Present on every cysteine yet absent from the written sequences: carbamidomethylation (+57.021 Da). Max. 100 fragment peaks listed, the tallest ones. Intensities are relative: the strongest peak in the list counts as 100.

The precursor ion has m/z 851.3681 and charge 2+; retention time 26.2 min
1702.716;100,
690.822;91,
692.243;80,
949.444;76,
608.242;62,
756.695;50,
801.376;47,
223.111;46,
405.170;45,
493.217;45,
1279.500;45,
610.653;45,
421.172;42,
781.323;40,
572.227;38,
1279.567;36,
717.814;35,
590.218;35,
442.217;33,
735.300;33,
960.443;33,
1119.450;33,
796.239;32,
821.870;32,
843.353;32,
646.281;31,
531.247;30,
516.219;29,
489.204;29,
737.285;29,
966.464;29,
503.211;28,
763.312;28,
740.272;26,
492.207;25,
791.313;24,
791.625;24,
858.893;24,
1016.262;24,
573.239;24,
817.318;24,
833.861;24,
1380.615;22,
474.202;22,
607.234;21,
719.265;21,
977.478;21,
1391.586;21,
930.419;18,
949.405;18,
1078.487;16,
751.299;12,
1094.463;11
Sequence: SYATSNEVLEDACSR (confidence 0.99)
Molecular formula: C68H108N20O29S; Calculated monoisotopic mass: 1700.7312 Da; Explained intensity: 28%; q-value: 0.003; Source protein: Aminotransferase (CCNA_01603, A0A0H3C8I0); Position in protein: 377-391; Taxon: Caulobacter vibrioides; Neutral mass: 1700.722 Da; Specificity: one end was not made by the enzyme; Order taken from the database: S1-A3, S5-N6, V8-L9, A12-R15
Marked peaks: {"y_4": 493.217, "y_5 +D": 608.242, "y_6 +E": 737.285, "y_8 +VL": 949.444, "y_9 +E": 1078.487, "y_11 +SN": 1279.567, "y_12 +T": 1380.615, "y_6-H2O": 719.265, "y_13-NH3^2+": 717.814, "b_4-H2O": 405.170, "b_5-H2O": 492.207, "b_6-NH3": 607.234, "b_7-H2O": 735.300, "a_2": 223.111}

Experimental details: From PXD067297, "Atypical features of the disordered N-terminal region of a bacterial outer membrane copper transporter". Sample source (organism): Caulobacter vibrioides NA1000. Sample conditions: strain: NA1000; medium: PYE. Proteolytic enzyme: trypsin. MS/MS acquired on timsTOF Pro.